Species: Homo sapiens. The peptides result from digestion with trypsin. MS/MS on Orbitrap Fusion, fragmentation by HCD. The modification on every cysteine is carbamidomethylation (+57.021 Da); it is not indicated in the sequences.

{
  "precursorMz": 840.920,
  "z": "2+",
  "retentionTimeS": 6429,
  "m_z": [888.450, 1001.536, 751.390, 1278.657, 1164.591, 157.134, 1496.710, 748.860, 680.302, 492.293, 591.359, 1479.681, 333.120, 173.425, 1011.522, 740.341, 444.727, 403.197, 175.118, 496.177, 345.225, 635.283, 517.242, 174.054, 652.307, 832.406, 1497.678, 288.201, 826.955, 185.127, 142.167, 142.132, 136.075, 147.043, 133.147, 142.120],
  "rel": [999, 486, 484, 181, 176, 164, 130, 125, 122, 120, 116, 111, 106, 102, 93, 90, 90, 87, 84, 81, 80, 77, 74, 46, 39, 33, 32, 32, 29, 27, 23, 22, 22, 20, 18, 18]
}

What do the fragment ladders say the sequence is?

The precursor ion at m/z 840.920 carries charge 2+, so its neutral mass is 1679.825 Da.

The y ladder begins at 19.018 (water plus a proton) and is read from the C-terminus:
y1 175.118: +156.100 = R
y2 288.201: +113.083 = L/I
y3 345.225: +57.024 = G
y4 492.293: +147.068 = F
y5 591.359: +99.066 = V
y6 751.390: +160.031 = C(+57.02)
y7 888.450: +137.060 = H
y8 1001.536: +113.086 = L/I
y9 1164.591: +163.055 = Y
y ion 1496.710: +332.119 = an unassigned stretch
The gap from the last y ion to the whole peptide (MH+) is 184.12, which corresponds to a gap that fits A + L/I (order open)

With a proton (1.007) as the starting point, the b ladder from the N-terminus reads:
b2 185.127: +184.120 = a gap that fits A + L/I (order open)
b ion 403.197: +218.070 = a gap that fits A + M(+15.99), or M + S (order open)
b ion 517.242: +114.045 = N
b ion 680.302: +163.060 = Y

Sequence with mass gaps: (184.120 Da)(218.070 Da)NYLHCVFGLR. L stands for leucine or isoleucine, which have the same mass.

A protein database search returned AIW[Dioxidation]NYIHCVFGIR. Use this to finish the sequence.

AI weighs 184.121, for the gap of 184.120.
W[Dioxidation] weighs 218.069, for the gap of 218.070.
Whole peptide: calculated 1679.824 Da, measured 1679.825.

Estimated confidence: probable
Peak identities:
| m/z | ion |
|---|---|
| 136.075 | immonium Y |
| 157.134 | a2 |
| 175.118 | y1 |
| 185.127 | b2 |
| 288.201 | y2 |
| 333.120 | internal W[Dioxidation]N |
| 345.225 | y3 |
| 403.197 | b3 |
| 444.727 | y7^2 |
| 492.293 | y4 |
| 517.242 | b4 |
| 591.359 | y5 |
| 652.307 | a5 |
| 680.302 | b5 |
| 740.341 | y11-NH3^2 |
| 748.860 | y11^2 |
| 751.390 | y6 |
| 832.406 | parent-NH3^2 |
| 888.450 | y7 |
| 1001.536 | y8 |
| 1164.591 | y9 |
| 1278.657 | y10 |
| 1479.681 | y11-NH3 |
| 1496.710 | y11 |